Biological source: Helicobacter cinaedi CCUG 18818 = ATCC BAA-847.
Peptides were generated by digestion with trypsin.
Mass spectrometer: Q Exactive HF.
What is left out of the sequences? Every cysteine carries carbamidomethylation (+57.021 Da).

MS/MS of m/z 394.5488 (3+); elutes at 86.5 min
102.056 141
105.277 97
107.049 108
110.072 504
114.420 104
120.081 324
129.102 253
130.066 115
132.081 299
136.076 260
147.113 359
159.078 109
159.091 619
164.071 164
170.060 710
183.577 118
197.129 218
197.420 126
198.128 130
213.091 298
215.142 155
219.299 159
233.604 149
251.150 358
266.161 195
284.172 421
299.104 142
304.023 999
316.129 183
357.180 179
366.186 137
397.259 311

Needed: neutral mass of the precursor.
1180.625 Da, i.e. (m/z − 1.00728) × 3.

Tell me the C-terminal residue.
Lysine, written K.

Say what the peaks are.
- 147.113: y_1
- 284.172: y_2
- 397.259: y_3
- 316.129: b_2
- 129.102: y_1-H2O
- 266.161: y_2-H2O
- 357.180: int IEN
- 102.056: E immonium
- 110.072: H immonium
- 159.091: W immonium

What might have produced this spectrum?
* WEIENIIHK - high

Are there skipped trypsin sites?
There are none.

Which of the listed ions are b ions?
b2.

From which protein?
Chaperone protein HtpG (htpG, A0AAI8MM16), residues 187 to 195.

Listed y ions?
y1, y2 and y3.